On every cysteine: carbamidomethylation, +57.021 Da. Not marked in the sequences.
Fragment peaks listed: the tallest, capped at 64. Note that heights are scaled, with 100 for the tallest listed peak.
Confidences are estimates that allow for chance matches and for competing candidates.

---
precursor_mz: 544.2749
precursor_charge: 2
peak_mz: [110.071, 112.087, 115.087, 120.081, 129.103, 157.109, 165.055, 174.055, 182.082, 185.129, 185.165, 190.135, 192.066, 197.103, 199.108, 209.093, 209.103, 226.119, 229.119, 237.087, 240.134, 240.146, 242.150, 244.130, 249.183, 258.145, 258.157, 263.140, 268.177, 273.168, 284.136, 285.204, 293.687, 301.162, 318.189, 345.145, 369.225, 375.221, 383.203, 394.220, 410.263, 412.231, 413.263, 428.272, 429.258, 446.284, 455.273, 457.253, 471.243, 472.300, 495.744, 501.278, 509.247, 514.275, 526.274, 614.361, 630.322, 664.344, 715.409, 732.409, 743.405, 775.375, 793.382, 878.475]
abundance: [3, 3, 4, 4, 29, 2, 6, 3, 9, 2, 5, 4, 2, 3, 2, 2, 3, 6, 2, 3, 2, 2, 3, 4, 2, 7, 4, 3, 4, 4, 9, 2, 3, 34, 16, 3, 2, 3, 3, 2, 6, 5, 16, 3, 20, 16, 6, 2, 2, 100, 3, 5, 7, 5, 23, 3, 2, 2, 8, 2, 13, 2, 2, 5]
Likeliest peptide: RKSEIEYY - fairly high
Molecular formula: C49H74N12O16
Mass error: +0.6 ppm
Matched intensity: 11%
Bond coverage: 5 of 7
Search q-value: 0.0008
Source protein: Large ribosomal subunit protein eL30 (rpl-30, Q9XWS4)
Location: 58-65
Explained peaks: 112.087 imm. R-NH3; 182.082 y(1); 268.177 b(2)-NH3; 285.204 b(2); 345.145 y(2); 501.278 b(4); 614.361 b(5); 715.409 a(6); 743.405 b(6)

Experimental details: Sample from Caenorhabditis elegans. Sample details: strain: syp-4::ha(ie29); gfp::cosa-1(meIs8); genotype: HA-tagged SYP-4, GFP-tagged COSA-1; material: meiotic nuclei from germline; time: young adult (48 hours after L1); medium: peptone-enriched nematode growth medium with E. coli OP50; treatment: bait: anti-HA antibody (SYP-4::HA); extract: anti-HA immunoprecipitation, in-gel digestion. Proteolytic enzyme: chymotrypsin.